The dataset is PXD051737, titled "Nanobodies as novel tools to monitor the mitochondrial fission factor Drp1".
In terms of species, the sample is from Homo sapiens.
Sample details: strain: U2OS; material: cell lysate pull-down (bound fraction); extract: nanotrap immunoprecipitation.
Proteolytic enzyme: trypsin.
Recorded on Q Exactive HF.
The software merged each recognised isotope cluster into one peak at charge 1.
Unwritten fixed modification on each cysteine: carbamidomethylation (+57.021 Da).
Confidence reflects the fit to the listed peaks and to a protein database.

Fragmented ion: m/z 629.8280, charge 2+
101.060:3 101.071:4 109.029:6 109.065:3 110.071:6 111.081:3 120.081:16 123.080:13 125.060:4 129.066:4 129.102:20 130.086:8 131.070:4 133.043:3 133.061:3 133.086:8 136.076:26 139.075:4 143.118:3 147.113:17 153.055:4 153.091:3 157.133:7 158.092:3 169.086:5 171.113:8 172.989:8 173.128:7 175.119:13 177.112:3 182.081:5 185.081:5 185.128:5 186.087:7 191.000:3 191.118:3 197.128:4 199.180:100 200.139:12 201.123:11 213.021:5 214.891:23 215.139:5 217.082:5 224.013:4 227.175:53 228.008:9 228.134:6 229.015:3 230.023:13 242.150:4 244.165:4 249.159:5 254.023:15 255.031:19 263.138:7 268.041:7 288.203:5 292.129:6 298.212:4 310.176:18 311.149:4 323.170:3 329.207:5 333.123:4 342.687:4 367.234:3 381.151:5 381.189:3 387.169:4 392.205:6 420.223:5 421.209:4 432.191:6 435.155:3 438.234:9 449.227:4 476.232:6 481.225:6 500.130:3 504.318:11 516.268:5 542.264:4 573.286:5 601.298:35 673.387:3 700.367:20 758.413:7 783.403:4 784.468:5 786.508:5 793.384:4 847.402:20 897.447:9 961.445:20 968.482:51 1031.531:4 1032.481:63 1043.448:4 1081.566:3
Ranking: {"LLANM[Oxidation]VYQYK": "99%"}
PTMs: oxidation on M5
Theoretical neutral mass: 1257.6427 Da
Matched intensity: 58%
Bond coverage: 9 of 9
Protein: Proteasome subunit beta type-5 (PSMB5, P28074)
Organism: Homo sapiens
Peak assignments: 101.071 imm. Q | 129.102 y1-H2O+ | 130.086 y1-NH3+ | 136.076 imm. Y | 147.113 y1+ | 157.133 internal LA-CO | 158.092 internal AN-CO | 185.128 internal LA | 186.087 internal AN | 199.180 a2+ | 227.175 b2+ | 263.138 internal VY | 292.129 internal YQ | 298.212 b3+ | 310.176 y2+ | 333.123 internal ANM[Oxidation] | 420.223 y3-H2O+ | 421.209 y3-NH3+ | 432.191 internal ANM[Oxidation]V | 438.234 y3+ | 449.227 y7-CH4SO++ | 481.225 y7++ | 542.264 b5-NH3+ | 573.286 y9++ | 601.298 y4+ | 700.367 y5+ | 783.403 y6-CH4SO+ | 847.402 y6+ | 897.447 y7-CH4SO+ | 961.445 y7+ | 968.482 y8-CH4SO+ | 1032.481 y8+ | 1081.566 y9-CH4SO+